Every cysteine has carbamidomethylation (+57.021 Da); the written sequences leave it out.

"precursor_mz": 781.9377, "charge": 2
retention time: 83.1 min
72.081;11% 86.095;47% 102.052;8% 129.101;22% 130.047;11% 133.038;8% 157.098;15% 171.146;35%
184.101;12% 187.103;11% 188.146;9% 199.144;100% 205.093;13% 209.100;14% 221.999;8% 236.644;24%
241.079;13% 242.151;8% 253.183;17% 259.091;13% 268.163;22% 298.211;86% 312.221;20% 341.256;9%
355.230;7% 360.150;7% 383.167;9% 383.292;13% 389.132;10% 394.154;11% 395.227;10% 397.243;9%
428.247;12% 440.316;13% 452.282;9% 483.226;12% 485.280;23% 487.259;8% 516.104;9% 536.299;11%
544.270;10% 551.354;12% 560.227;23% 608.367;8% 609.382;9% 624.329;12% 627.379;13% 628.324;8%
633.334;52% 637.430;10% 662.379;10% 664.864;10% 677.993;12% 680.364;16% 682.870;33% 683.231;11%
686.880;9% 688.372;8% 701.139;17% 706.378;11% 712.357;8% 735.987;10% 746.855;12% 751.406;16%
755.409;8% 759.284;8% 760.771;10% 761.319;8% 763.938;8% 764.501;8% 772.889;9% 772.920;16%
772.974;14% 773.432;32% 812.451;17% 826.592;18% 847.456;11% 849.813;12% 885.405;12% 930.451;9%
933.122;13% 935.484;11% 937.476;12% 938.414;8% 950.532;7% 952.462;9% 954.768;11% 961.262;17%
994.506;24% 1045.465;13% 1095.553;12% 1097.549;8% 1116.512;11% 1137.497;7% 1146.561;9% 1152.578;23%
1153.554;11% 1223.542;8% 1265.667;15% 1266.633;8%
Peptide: VVVLGTGWAGTSFLR - high, 99%
Modifications: none | Elemental formula: C73H115N19O19 | Error: -0.5 ppm | Bonds covered: 8 of 14 | Observed mass: 1561.861 Da
Assignments:
72.081: V immonium
86.095: L/I immonium
171.146: a2
199.144: b2
298.211: b3
551.354: b6-H2O
608.367: b7-H2O
624.329: y12-H2O++
633.334: y12++
680.364: y6
682.870: y13++
751.406: y7
772.920: precursor-H2O++
773.432: precursor-NH3++
812.451: b8
937.476: y8
994.506: y9
1095.553: y10
1152.578: y11
1265.667: y12

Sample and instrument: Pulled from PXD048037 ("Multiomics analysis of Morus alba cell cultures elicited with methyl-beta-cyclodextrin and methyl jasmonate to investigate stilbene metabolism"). The sample was prepared from Morus alba. Morus alba cell suspension cultures were elicited with methyl-beta-cyclodextrin plus methyl jasmonate to study stilbene biosynthesis. Elicited and control cultures were sampled over a time course, and label-free proteomics was run at 24, 48 and 72 hours alongside RNA-seq used to reannotate the genome. Sample conditions: material: suspension culture cells; extract: total protein, phenol extraction, tryptic digest; treatment: control (unelicited); time: 72 h. Protein cleavage by trypsin. Recorded with CID fragmentation (instrument: 6550 iFunnel Q-TOF LC/MS).